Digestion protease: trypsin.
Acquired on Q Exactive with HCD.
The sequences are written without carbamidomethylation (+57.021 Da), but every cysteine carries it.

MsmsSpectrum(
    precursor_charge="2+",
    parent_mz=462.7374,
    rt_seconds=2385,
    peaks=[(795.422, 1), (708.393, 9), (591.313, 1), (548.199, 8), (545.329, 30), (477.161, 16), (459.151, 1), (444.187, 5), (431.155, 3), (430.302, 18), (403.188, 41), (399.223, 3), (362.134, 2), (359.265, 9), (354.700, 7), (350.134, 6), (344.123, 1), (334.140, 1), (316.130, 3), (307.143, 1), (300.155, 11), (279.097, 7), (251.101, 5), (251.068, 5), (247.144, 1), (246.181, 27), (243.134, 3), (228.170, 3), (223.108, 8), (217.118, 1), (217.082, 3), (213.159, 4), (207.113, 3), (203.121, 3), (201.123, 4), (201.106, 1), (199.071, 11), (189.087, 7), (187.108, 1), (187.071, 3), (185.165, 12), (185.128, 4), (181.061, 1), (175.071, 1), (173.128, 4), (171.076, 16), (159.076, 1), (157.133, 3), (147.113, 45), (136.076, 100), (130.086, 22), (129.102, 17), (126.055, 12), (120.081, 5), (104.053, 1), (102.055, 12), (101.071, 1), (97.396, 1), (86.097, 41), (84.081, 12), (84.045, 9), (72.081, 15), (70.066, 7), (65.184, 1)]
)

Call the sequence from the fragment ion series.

For precursor m/z 462.7374 and charge 2+: neutral mass 923.460 Da.

y ions, from the C-terminus, starting at water plus a proton (19.018):
y1 147.113: +128.095 = K
y2 246.181: +99.068 = V
y3 359.265: +113.084 = L/I
y4 430.302: +71.037 = A
y5 545.329: +115.027 = D
y6 708.393: +163.064 = Y
y7 795.422: +87.029 = S
How far from the last y ion to MH+? 129.05 = E

The match is the peptide ESYDALVK. Its calculated mass is 923.460 Da. Note that the steps do not separate L from I.

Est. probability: 99%
Peaks accounted for:
Imm-Y: 136.076
y1: 147.113
Imm-L/I: 86.097
y5: 545.329
y2: 246.181
y1-NH3: 130.086
y4: 430.302
y1-H2O: 129.102
b4-H2O: 477.161
Imm-V: 72.081
int LV-CO: 185.165
a1: 102.055
Imm-K-NH3: 84.081
b2-H2O: 199.071
int DAL: 300.155
y3: 359.265
y6: 708.393
Imm-E-H2O: 84.045
int SY-CO: 223.108
b5-H2O: 548.199
y6++: 354.700
int YD: 279.097
a2: 189.087
int YDA: 350.134
int SY: 251.101
int LV: 213.159
int AL: 185.128
int DALV: 399.223
int DA: 187.071
int AL-CO: 157.133
b2: 217.082
y2-H2O: 228.170
b3-H2O: 362.134
y7: 795.422
int DA-CO: 159.076